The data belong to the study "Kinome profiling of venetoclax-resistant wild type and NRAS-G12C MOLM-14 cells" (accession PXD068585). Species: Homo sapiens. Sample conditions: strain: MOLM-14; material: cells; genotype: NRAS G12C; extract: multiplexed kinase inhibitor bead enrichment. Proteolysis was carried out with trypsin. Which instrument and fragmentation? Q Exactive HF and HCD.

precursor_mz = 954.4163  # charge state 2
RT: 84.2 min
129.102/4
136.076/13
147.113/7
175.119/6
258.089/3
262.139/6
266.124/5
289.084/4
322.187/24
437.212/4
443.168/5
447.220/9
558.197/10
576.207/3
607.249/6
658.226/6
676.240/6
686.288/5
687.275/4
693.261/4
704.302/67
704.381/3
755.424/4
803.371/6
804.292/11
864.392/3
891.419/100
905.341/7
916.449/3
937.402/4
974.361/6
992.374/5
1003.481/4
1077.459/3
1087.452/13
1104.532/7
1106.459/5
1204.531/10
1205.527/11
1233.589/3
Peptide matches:
1. [Acetyl]-MDYSHQTSLVPC[Carbamidomethyl]GQDK (prob. 99%)
Modifications: acetylation on the N-terminus and carbamidomethylation on C12; Formula: C79H122N22O29S2; Precursor mass error: -0.5 ppm; Cleavages seen: 11 of 15; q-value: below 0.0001; Organism: Homo sapiens; Order not fixed by the main ion series: M1-D2, Y3-H5, G13-Q14
Peak annotations: y1-H2O+ (129.102); Y immonium (136.076); y1+ (147.113); internal PC[Carbamidomethyl] (258.089); y2+ (262.139); internal HQ (266.124); b2+ (289.084); internal PC[Carbamidomethyl]GQ (443.168); y4+ (447.220); internal PC[Carbamidomethyl]GQD (558.197); y5+ (607.249); b5-H2O+ (658.226); b5+ (676.240); y6-H2O+ (686.288); y6-NH3+ (687.275); y6+ (704.302); y7+ (803.371); b6+ (804.292); b7+ (905.341); y8+ (916.449); b8-H2O+ (974.361); b8+ (992.374); y9+ (1003.481); b9-H2O+ (1087.452); y10+ (1104.532); b10+ (1204.531); b10+ M+1 (1205.527)